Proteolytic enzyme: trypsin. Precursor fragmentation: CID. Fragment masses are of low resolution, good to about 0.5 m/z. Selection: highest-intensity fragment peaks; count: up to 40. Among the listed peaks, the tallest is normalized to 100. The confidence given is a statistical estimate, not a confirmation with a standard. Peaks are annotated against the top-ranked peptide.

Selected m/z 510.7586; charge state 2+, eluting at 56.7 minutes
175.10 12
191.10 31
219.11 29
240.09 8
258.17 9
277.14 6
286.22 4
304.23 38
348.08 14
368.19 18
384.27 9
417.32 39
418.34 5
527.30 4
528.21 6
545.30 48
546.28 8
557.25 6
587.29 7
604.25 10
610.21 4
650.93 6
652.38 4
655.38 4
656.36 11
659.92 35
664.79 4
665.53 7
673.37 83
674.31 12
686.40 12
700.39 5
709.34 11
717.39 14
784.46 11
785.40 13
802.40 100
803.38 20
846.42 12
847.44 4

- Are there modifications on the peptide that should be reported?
  Nope.

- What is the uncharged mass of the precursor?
  (m/z − 1.00728) × 2 = 1019.503 Da.

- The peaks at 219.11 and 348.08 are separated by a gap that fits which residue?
  Observed difference: 128.97. Matching residue: glutamate (E). Residue mass: 129.04.

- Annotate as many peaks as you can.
  y1 = 175.10, y2 = 304.23, y3 = 417.32, y4 = 545.30, y5 = 673.37, y6 = 802.40, b2 = 219.11, b3 = 348.08, b5 = 604.25, b6 = 717.39, b7 = 846.42, y2-H2O = 286.22, y4-H2O = 527.30, y4-NH3 = 528.21, y5-H2O = 655.38, y5-NH3 = 656.36, y6-H2O = 784.46, y6-NH3 = 785.40, b5-NH3 = 587.29, b6-NH3 = 700.39, a2 = 191.10, y3 M+1 = 418.34, y4 M+1 = 546.28, y5 M+1 = 674.31, y6 M+1 = 803.38, b7 M+1 = 847.44

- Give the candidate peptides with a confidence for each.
  1. AFEQQLER: 0.99

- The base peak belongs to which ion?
  m/z 802.40 corresponds to y6, i.e. the last 6 residues (EQQLER), charge 1+.

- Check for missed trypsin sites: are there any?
  None were missed.

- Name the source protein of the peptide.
  Poly A polymerase (B9G79_09945, A0A1Z3NDD0, Bdellovibrio bacteriovorus), residues 372 to 379.

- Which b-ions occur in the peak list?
  b2, b3, b5, b6 and b7.